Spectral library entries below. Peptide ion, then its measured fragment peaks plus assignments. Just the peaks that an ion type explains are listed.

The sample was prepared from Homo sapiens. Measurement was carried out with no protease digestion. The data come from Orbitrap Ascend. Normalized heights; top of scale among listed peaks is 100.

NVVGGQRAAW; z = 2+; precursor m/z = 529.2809
157.098 1 internal VG
186.124 46 a2
205.097 3 y1
214.119 11 b2
295.176 1 b3-H2O
313.188 6 b3
688.353 9 y6
745.375 70 y7
782.429 2 b8
827.422 2 y8-NH3
844.443 100 y8
853.466 7 b9
Confidence in the match: firm

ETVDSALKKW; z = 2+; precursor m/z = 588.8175
203.103 11 a2
205.097 11 y1
213.087 8 b2-H2O
231.098 11 b2
312.156 5 b3-H2O
333.193 9 y2
366.724 4 y6 2+
424.237 3 y7 2+
427.183 4 b4-H2O
461.288 5 y3
574.371 4 y4
645.410 8 y5
732.440 13 y6
847.468 21 y7
946.539 31 y8
954.522 5 b9-H2O
972.541 8 b9
1047.584 7 y9
1176.626 100 prec
Confidence in the match: firm

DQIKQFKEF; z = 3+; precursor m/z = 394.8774
120.081 100 imm. F
166.087 26 y1
244.093 18 b2
277.119 25 y2-H2O
405.213 15 y3-H2O
423.224 16 y3
570.292 14 y4
681.326 12 y5-NH3
826.446 23 y6
Confidence in the match: firm

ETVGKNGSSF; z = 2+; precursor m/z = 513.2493
120.081 44 imm. F
166.086 43 y1
186.124 9 internal GK
203.103 15 a2
213.087 19 b2-H2O
231.098 11 b2
235.107 8 y2-H2O
253.118 35 y2
312.156 6 b3-H2O
639.308 10 y6
679.307 6 y7-NH3
696.331 100 y7
795.401 78 y8
Confidence in the match: firm

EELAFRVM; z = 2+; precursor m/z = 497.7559
120.081 100 imm. F
231.098 32 a2
241.082 34 b2-H2O
259.093 39 b2
354.166 52 b3-H2O
405.228 21 y3
552.296 97 y4
623.327 92 y5
Confidence in the match: firm